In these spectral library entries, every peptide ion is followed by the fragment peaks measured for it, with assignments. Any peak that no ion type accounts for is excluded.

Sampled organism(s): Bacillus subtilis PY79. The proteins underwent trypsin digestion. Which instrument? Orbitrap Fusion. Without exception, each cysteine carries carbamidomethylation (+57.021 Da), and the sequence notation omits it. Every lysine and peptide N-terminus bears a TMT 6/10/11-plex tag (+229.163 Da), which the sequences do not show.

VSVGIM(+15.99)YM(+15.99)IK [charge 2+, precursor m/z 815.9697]
(136.076 68) [imm. Y]
(230.171 999) [intact tag]
(301.245 283) [a1]
(329.240 282) [b1]
(376.277 479) [y1]
(388.276 49) [a2]
(416.272 325) [b2]
(487.347 199) [a3]
(489.363 119) [y2]
(497.328 45) [b3-H2O]
(515.341 271) [b3]
(572.362 314) [b4]
(572.401 176) [y3-CH4SO]
(657.453 357) [a5]
(685.446 259) [b5]
(735.463 141) [y4-CH4SO]
(768.486 151) [b6-CH4SO]
(783.974 323) [precursor-CH4SO^2]
(832.481 67) [b6]
(882.502 71) [y5-CH4SO]
(931.552 202) [b7-CH4SO]
Estimated confidence: 0.99